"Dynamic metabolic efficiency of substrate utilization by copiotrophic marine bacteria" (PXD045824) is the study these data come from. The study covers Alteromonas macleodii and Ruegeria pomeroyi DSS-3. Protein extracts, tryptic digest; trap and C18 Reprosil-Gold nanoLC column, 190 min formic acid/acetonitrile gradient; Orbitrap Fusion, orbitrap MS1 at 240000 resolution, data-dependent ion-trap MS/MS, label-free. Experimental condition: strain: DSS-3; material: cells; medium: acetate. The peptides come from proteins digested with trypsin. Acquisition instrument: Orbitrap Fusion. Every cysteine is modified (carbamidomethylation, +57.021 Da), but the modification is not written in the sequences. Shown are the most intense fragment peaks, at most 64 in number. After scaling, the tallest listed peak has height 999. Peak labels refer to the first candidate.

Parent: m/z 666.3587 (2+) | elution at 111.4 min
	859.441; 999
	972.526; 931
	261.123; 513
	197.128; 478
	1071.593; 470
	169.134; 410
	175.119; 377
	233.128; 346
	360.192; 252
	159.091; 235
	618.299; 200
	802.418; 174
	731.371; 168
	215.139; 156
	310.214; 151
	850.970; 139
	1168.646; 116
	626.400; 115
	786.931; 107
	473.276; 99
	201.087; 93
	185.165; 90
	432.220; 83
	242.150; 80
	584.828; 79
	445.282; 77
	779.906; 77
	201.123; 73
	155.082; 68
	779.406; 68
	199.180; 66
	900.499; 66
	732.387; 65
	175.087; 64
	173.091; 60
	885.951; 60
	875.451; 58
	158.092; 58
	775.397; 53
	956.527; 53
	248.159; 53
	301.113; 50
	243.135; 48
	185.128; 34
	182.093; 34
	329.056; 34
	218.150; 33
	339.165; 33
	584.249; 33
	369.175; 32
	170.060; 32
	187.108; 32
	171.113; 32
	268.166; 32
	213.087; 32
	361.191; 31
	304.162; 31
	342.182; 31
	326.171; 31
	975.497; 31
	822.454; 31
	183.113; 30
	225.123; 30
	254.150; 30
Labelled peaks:
mz,ion
859.441,y7
972.526,y8
261.123,b2
197.128,PV internal
1071.593,y9
169.134,PV-28 internal
175.119,y1
233.128,a2
360.192,b3
159.091,immonium W
618.299,y4
802.418,y6
310.214,PVL internal
1168.646,y10
473.276,b4
432.220,y3
242.150,LGA internal
584.828,y10^2
445.282,a4
900.499,b8
158.092,y1-17
185.128,AL internal
171.113,LG internal
304.162,y2
342.182,b3-18
Rank 1: YPVLGALWQER, probability 99%
Mods: none | Elemental formula: C63H94N16O16 | Calculated monoisotopic mass: 1330.7034 Da | Mass error: -0.4 ppm | Explained intensity: 73% | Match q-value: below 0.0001 | Order taken from the database: A6-L7